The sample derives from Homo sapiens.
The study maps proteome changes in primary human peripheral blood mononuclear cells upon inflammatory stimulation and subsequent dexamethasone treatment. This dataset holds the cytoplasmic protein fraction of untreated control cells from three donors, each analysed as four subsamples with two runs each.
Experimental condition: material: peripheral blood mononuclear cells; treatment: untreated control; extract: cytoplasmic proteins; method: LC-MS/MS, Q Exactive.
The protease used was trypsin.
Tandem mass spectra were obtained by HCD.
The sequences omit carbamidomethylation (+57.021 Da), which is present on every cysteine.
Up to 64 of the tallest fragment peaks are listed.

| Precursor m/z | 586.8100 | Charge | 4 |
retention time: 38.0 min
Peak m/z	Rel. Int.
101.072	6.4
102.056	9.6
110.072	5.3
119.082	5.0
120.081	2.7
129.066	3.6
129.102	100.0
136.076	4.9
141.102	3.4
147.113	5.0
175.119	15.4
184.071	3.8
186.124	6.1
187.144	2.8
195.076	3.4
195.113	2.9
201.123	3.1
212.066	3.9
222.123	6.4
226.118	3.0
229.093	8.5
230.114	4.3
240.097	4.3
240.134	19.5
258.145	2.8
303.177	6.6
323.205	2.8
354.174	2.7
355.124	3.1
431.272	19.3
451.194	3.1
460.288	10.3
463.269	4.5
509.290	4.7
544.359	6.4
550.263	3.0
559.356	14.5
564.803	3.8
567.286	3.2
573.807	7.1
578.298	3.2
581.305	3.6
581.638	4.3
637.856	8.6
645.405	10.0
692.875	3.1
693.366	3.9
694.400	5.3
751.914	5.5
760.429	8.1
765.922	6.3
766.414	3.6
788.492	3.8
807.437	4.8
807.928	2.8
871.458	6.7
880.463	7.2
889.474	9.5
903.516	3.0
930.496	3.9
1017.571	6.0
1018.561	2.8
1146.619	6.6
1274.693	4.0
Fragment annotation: 175.119 is y1 +R, 303.177 is y2 +Q, 431.272 is y3 +K, 544.359 is y4 +I, 645.405 is y5 +T, 323.205 is y5 2+, 760.429 is y6 +D, 889.474 is y7 +E, 1017.571 is y8 +K, 509.290 is y8 2+, 1146.619 is y9 +E, 573.807 is y9 2+, 1274.693 is y10 +K, 637.856 is y10 2+, 694.400 is y11 2+ +L, 463.269 is y11 3+, 751.914 is y12 2+ +D, 880.463 is y14 2+ +EQ, 258.145 is b2 +EK, 871.458 is y7-H2O, 564.803 is y9-H2O 2+, 807.437 is y13-NH3 2+, 240.134 is b2-H2O, 354.174 is b3-H2O, 102.056 is a1, 229.093 is int(NN), 101.072 is imm(Q)
Sequence: EKNNVEQDLKEKEDTIKQR (confidence 0.99)
Mods: none
Chemical formula: C97H166N30O37
Bonds covered: 14 of 18
Protein: Epidermal growth factor receptor substrate 15 (EPS15, P42566)
Residues: 348-366
Taxon: Homo sapiens
Observed mass: 2343.211 Da
Order not fixed by the main ion series: E1-K2, N3-V5, E6-Q7